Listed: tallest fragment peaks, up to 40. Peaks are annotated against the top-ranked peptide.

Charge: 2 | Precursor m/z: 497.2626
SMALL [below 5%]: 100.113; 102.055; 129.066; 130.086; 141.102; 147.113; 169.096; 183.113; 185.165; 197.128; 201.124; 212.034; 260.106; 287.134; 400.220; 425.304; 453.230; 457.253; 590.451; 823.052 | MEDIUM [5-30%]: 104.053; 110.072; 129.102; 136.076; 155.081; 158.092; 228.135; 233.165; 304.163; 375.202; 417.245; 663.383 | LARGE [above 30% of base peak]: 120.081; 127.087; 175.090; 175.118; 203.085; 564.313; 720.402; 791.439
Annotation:
  175.118 y1 +R
  304.163 y2 +E
  417.245 y3 +I
  564.313 y4 +F
  663.383 y5 +V
  720.402 y6 +G
  791.439 y7 +A
  203.085 b2 +AM
  158.092 y1-NH3
  287.134 y2-NH3
  400.220 y3-NH3
  453.230 y8-NH3 2+
  175.090 a2
  129.066 internal AG
  228.135 internal AGV
  260.106 internal MAG
  375.202 internal AGVF
  102.055 E immonium
  104.053 M immonium
  120.081 F immonium
Candidate peptides:
  AMAGVFIER (very high)
Monoisotopic mass: 992.5113 Da
Precursor mass error: -0.7 ppm
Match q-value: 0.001

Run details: Digestion enzyme: trypsin.